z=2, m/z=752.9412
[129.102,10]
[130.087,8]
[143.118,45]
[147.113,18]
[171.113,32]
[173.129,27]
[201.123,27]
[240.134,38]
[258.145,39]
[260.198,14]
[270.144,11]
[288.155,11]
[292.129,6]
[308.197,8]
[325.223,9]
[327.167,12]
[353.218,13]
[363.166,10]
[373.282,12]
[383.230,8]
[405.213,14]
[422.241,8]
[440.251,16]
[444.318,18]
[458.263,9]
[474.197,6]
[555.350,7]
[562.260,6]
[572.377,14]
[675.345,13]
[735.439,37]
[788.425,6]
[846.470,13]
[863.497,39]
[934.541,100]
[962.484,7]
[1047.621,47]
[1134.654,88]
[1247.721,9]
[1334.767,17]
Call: GISLSLAQYQALLK
Est. probability: 0.99
Lower-ranked matches: none close
Mods: none
Molecular formula: C69H117N17O20
Theoretical neutral mass: 1503.8661 Da
Precursor mass error: +1.2 ppm
Explained intensity: 87%
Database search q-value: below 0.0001
From protein: Transcriptional coactivator p15 (PC4) C-terminal domain-containing protein (SMACR_02752, A0A8S8ZE76)
Position in protein: 83-96
Neutral mass: 1503.868 Da
Stretches of unproven order: G1-I2
Matched peaks:
[129.102,10] y1-H2O
[130.087,8] y1-NH3
[143.118,45] a2
[147.113,18] y1
[171.113,32] b2
[173.129,27] internal-IS-CO
[201.123,27] internal-IS
[240.134,38] b3-H2O
[258.145,39] b3
[260.198,14] y2
[270.144,11] internal-SLS-H2O
[288.155,11] internal-SLS
[292.129,6] internal-QY
[308.197,8] n/a
[325.223,9] n/a
[327.167,12] n/a
[353.218,13] b4-H2O
[363.166,10] internal-AQY
[373.282,12] y3
[383.230,8] n/a
[405.213,14] n/a
[422.241,8] n/a
[440.251,16] b5-H2O
[444.318,18] y4
[458.263,9] b5
[474.197,6] n/a
[555.350,7] y5-NH3
[562.260,6] n/a
[572.377,14] y5
[675.345,13] n/a
[735.439,37] y6
[788.425,6] n/a
[846.470,13] y7-NH3
[863.497,39] y7
[934.541,100] y8
[962.484,7] n/a
[1047.621,47] y9
[1134.654,88] y10
[1247.721,9] n/a
[1334.767,17] y12

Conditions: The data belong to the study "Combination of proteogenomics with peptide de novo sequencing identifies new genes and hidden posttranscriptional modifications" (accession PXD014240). Source organism: Sordaria macrospora. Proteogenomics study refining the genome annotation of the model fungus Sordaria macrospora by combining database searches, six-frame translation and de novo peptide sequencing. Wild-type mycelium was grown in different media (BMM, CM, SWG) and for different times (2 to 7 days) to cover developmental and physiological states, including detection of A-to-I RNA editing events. The proteins were cleaved with trypsin.